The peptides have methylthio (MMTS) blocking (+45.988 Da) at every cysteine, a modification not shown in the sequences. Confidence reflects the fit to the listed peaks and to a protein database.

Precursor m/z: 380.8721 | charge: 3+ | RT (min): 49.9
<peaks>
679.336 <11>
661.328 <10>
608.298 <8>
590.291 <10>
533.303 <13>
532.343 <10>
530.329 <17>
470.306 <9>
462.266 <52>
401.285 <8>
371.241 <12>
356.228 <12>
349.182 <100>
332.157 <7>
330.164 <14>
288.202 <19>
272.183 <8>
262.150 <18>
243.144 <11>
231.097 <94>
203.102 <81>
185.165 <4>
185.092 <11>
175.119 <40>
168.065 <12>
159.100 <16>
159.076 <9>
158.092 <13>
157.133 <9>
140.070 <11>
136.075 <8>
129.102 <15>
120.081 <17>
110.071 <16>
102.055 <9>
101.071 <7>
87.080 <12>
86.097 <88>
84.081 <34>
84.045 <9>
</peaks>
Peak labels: 175.119 y_1 +R; 262.150 y_2 +S; 349.182 y_3 +S; 462.266 y_4 +L; 533.303 y_5 +A; 608.298 b_6; 679.336 b_7 +A; 158.092 y_1-NH3; 332.157 y_3-NH3; 590.291 b_6-H2O; 661.328 b_7-H2O; 159.076 int(SA); 84.081 Imm-K-NH3; 86.097 Imm-L/I; 120.081 Imm-F
Proposed peptides:
* KSTFGSALSSR (high)
Mods: none | Molecular formula: C48H81N15O17 | Theoretical neutral mass: 1139.5935 Da | Precursor error: +0.9 ppm | Explained intensity: 50% | Protein match: Protein LDB19 (LDB19, Q12502) | Taxon: Saccharomyces cerevisiae | Measured neutral mass: 1139.594 Da

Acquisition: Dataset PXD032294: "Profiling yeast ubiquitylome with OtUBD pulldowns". The sample was taken from Saccharomyces cerevisiae. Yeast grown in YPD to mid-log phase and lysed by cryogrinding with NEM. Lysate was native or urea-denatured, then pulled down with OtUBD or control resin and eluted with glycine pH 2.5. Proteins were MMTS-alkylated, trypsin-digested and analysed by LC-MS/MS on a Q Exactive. Sample conditions: material: whole cell lysate, affinity pulldown eluate; medium: YPD; time: mid-exponential phase. The peptides come from proteins digested with trypsin. The data come from Q Exactive.